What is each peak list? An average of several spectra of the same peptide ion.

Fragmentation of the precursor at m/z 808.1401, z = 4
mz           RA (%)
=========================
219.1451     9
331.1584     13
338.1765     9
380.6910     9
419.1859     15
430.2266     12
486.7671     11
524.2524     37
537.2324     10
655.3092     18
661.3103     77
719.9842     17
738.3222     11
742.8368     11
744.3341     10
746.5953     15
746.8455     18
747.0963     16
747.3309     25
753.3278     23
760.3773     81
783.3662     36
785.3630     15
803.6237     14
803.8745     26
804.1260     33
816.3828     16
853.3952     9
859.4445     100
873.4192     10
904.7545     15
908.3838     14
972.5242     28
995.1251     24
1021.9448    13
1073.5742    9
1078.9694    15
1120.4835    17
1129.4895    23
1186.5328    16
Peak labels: 338.1765 y2 +YR; 524.2524 y3 +W; 661.3103 y4 +H; 331.1584 y4++; 760.3773 y5 +V; 380.6910 y5++; 859.4445 y6 +V; 430.2266 y6++; 972.5242 y7 +I; 486.7671 y7++; 1073.5742 y8 +T; 873.4192 y15++; 816.3828 y21+++; 904.7545 y23+++ +HQ; 995.1251 y26+++ +GDV; 746.5953 y26++++; 419.1859 b4; 655.3092 b6 +VH; 783.3662 b7 +Q; 742.8368 b13++; 908.3838 b16++ +TDD; 1021.9448 b19++ +LGG; 1078.9694 b20++ +N; 1129.4895 b21++ +T; 753.3278 b21+++; 1120.4835 b21-H2O++; 219.1451 a2; 803.6237 prec-H2O++++; 803.8745 prec-NH3++++; 746.8455 y26++++ M+1; 747.0963 y26++++ M+2; 804.1260 prec-NH3++++ M+1
Best hit: FVGDVHQPLHC(+57.02)GHTDDLGGNTIVVHWYR
Reliability: near certain, 99%
Close rivals: nothing close
PTMs: carbamidomethylation on C11 | Chemical formula: C144H209N43O41S | Bond coverage: 15 of 27 | Stretches of unproven order: F1-V2, G3-D4, P8-H13, T14-D16, L17-G19, Y27-R28

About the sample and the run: Species: Zea mays. Acquired with CID fragmentation.